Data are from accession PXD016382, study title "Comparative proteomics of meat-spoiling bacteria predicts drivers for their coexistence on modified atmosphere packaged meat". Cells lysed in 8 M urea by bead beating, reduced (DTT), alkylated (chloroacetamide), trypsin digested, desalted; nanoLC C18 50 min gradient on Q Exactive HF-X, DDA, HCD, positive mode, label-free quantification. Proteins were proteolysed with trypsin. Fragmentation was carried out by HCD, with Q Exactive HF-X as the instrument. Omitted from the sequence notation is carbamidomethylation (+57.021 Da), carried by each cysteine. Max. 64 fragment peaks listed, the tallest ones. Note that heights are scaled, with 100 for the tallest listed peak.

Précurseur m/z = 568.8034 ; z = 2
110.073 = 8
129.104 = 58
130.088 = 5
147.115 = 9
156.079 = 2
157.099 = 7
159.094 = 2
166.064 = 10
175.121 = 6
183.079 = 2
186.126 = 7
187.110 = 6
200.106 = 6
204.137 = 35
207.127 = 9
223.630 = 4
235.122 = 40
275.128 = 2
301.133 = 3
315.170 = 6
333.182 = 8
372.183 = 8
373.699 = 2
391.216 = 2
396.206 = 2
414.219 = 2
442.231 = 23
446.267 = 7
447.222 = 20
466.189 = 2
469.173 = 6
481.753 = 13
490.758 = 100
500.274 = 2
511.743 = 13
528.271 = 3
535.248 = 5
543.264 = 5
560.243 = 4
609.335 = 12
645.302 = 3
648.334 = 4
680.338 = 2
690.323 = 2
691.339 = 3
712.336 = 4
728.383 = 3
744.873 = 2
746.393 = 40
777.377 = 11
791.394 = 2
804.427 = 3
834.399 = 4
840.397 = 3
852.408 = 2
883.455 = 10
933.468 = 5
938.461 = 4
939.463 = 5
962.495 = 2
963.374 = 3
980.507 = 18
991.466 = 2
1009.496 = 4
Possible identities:
1) GVPHHYLEGK	confident
Mods: none; Chemical formula: C52H77N15O14; Calculated mass: 1135.5774 Da; Bond coverage: 8 of 9; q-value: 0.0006; Specificity: one end was not made by the enzyme; Residues the ladder does not order: G1-V2
Fragment ions:
110.073 = 8 = Imm-H
129.104 = 58 = a2
130.088 = 5 = y1-NH3
147.115 = 9 = y1
156.079 = 2 = unassigned
157.099 = 7 = b2
159.094 = 2 = unassigned
166.064 = 10 = unassigned
175.121 = 6 = unassigned
183.079 = 2 = unassigned
186.126 = 7 = y2-H2O
187.110 = 6 = y2-NH3
200.106 = 6 = unassigned
204.137 = 35 = y2
207.127 = 9 = int(PH-CO)
223.630 = 4 = unassigned
235.122 = 40 = int(PH)
275.128 = 2 = int(HH)
301.133 = 3 = int(HY)
315.170 = 6 = y3-H2O
333.182 = 8 = y3
372.183 = 8 = int(PHH)
373.699 = 2 = y6++
391.216 = 2 = b4
396.206 = 2 = unassigned
414.219 = 2 = int(HYL)
442.231 = 23 = y7++
446.267 = 7 = y4
447.222 = 20 = unassigned
466.189 = 2 = unassigned
469.173 = 6 = unassigned
481.753 = 13 = y8-H2O++
490.758 = 100 = y8++
500.274 = 2 = unassigned
511.743 = 13 = unassigned
528.271 = 3 = b5
535.248 = 5 = int(PHHY)
543.264 = 5 = int(HYLE)
560.243 = 4 = unassigned
609.335 = 12 = y5
645.302 = 3 = unassigned
648.334 = 4 = int(PHHYL)
680.338 = 2 = unassigned
690.323 = 2 = unassigned
691.339 = 3 = b6
712.336 = 4 = unassigned
728.383 = 3 = y6-H2O
744.873 = 2 = unassigned
746.393 = 40 = y6
777.377 = 11 = int(PHHYLE)
791.394 = 2 = unassigned
804.427 = 3 = b7
834.399 = 4 = unassigned
840.397 = 3 = unassigned
852.408 = 2 = unassigned
883.455 = 10 = y7
933.468 = 5 = b8
938.461 = 4 = unassigned
939.463 = 5 = unassigned
962.495 = 2 = y8-H2O
963.374 = 3 = unassigned
980.507 = 18 = y8
991.466 = 2 = unassigned
1009.496 = 4 = unassigned